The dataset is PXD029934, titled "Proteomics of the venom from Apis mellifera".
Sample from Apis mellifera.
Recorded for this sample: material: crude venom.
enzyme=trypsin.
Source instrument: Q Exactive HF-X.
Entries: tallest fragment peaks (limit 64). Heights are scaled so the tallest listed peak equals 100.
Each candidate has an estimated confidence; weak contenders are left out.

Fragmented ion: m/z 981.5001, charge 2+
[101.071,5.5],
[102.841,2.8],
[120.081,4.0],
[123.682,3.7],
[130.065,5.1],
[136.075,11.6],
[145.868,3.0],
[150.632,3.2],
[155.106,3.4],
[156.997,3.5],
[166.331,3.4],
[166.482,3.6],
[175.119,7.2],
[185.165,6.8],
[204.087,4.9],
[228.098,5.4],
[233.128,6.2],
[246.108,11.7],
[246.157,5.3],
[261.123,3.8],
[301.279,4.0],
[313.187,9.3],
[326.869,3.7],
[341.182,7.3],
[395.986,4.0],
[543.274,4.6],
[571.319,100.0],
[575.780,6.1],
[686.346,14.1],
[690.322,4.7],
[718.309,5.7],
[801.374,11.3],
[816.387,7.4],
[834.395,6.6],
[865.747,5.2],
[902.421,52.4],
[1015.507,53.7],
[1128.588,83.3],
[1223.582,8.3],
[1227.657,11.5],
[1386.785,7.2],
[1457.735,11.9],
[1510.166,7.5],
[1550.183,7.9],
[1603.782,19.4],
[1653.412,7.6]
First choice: SGTIFDNVLITDDPEVAR
How sure: firm, 99%
Mods: none; Formula: C85H136N22O31; Mass error: +5.8 ppm; Matched intensity: 71%; Cleavages seen: 11 of 17; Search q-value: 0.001; Protein: Calreticulin (409165, A0A7M7GLV6); Species: Apis mellifera; Order taken from the database: S1-T3, F5-N7, P14-V16
Fragment matches: imm F = 120.081, y1 = 175.119, b3-H2O = 228.098, b3 = 246.108, y2 = 246.157, b4-H2O = 341.182, y5 = 571.319, y6 = 686.346, b7-NH3 = 718.309, y7 = 801.374, b8-H2O = 816.387, b8 = 834.395, y8 = 902.421, y9 = 1015.507, y10 = 1128.588, y11 = 1227.657, y14 = 1603.782